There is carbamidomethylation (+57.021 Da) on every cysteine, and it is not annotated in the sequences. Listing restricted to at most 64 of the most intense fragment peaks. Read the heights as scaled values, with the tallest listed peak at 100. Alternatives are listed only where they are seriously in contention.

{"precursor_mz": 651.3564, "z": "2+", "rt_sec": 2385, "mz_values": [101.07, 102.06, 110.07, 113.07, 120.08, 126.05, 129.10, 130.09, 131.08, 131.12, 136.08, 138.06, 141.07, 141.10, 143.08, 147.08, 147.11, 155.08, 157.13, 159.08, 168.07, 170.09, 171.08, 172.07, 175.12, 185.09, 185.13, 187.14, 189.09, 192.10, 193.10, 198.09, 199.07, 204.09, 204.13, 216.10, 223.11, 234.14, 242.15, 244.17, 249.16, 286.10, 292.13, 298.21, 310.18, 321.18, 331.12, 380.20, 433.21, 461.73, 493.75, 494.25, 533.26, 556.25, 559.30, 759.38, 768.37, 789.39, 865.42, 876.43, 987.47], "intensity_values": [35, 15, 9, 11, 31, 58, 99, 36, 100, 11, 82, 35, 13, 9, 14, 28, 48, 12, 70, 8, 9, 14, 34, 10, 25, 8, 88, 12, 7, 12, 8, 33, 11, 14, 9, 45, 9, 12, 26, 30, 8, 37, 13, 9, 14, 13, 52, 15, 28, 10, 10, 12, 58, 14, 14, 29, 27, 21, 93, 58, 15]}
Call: ALLQSGAKPDSSK (very strong)
Modified residues: none
Elemental formula: C55H96N16O20
Theoretical neutral mass: 1300.6987 Da
Explained intensity: 39%
Bond coverage: 7 of 12
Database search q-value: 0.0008
Protein match: Glycogen debranching enzyme isoform X2 (agla, A0AC58H2E3)
Species: Danio rerio
Stretches of unproven order: A1-L2, S5-K8, P9-D10
Matched peaks: 147.11 is y1 | 234.14 is y2 | 321.18 is y3 | 533.26 is y5 | 876.43 is y9 | 559.30 is y11^2 | 185.13 is b2 | 298.21 is b3 | 129.10 is y1-H2O | 130.09 is y1-NH3 | 987.47 is y10-NH3 | 493.75 is y10-H2O^2 | 157.13 is a2 | 198.09 is internal SGA-H2O | 216.10 is internal SGA | 101.07 is imm. Q | 494.25 is y10-H2O^2 iso1

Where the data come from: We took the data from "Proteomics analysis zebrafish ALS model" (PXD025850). Sampled organism(s): Danio rerio. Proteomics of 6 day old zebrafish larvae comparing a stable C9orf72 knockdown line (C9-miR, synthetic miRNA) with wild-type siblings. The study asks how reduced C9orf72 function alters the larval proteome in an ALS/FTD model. Experimental condition: material: whole larvae; time: 6 days post fertilization. Proteolytic enzyme: trypsin. Acquisition was done on Q Exactive.